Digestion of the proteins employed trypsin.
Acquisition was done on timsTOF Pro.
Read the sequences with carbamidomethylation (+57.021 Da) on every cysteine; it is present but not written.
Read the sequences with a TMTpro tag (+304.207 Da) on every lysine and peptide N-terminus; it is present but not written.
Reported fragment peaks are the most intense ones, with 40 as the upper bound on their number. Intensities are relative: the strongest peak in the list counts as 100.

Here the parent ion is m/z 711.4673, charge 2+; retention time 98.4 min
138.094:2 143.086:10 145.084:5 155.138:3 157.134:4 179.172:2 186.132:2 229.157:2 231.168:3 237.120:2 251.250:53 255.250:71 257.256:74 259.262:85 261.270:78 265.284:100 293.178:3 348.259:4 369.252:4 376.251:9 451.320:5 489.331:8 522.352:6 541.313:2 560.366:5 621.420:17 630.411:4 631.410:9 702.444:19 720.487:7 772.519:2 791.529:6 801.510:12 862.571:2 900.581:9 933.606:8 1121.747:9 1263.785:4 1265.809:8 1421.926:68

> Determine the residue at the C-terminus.
K, lysine.

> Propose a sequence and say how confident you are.
AIAAAVVAK, probability 0.99

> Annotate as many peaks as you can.
451.32 -> y1 +K | 522.35 -> y2 +A | 621.42 -> y3 +V | 720.49 -> y4 +V | 791.53 -> y5 +A | 862.57 -> y6 +A | 933.61 -> y7 +A | 376.25 -> b1 +A | 489.33 -> b2 +I | 560.37 -> b3 +A | 631.41 -> b4 +A | 702.44 -> b5 +A | 801.51 -> b6 +V | 900.58 -> b7 +V | 348.26 -> a1 | 1421.93 -> prec

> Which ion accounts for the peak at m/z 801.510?
Assignment for m/z 801.510: b6, i.e. the first 6 residues (AIAAAV), charge 1+.

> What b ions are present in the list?
b1, b2, b3, b4, b5, b6 and b7.

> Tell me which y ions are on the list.
y1, y2, y3, y4, y5, y6 and y7.

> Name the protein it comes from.
2-hydroxyacyl-CoA lyase 1 (Hacl1, A0A9J7F2L4), residues 430 to 438 (shared; other genes: 1).